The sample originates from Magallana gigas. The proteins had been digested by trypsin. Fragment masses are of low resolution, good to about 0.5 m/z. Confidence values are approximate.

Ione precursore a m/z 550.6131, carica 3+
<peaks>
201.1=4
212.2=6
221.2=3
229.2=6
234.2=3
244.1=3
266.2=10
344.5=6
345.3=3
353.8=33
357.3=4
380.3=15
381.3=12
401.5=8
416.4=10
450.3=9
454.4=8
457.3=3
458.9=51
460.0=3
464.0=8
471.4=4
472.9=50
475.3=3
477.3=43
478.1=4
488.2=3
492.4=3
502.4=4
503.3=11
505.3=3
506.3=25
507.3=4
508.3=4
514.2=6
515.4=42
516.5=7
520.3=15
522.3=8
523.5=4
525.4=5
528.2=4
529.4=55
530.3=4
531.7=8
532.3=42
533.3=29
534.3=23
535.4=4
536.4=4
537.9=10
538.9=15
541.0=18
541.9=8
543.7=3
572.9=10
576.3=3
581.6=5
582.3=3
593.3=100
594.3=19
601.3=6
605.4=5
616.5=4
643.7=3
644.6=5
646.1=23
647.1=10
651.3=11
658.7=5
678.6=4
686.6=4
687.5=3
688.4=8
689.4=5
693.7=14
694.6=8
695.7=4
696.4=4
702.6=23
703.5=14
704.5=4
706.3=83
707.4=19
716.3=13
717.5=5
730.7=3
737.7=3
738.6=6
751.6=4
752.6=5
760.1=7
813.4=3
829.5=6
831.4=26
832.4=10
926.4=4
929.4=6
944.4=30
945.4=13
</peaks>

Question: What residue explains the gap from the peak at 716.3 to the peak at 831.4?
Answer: The separation is 115.1, consistent with aspartate (D) at residue mass 115.0.

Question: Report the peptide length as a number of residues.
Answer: The peptide has 14 residues.

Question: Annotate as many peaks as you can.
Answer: 506.3 y4 | 593.3 y5 +S | 706.3 y6 +L | 353.8 y6++ | 601.3 b5 | 716.3 b6 +D | 831.4 b7 +D | 416.4 b7++ | 944.4 b8 +I | 472.9 b8++ | 529.4 b9++ +L | 520.3 b9-H2O++ | 572.9 b10++ or y10-H2O++ | 688.4 y6-H2O or a6 | 507.3 y4 isotope | 594.3 y5 isotope | 707.4 y6 isotope | 717.5 b6 isotope | 832.4 b7 isotope | 945.4 b8 isotope

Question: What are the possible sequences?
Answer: MKDILDDILSNNMK
Confidence: 0.99

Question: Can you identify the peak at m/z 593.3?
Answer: m/z 593.3 is identified as y5, representing the last 5 residues (SNNMK), charge 1+.

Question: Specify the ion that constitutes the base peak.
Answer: The ion y5 accounts for m/z 593.3: the last 5 residues (SNNMK), charge 1+.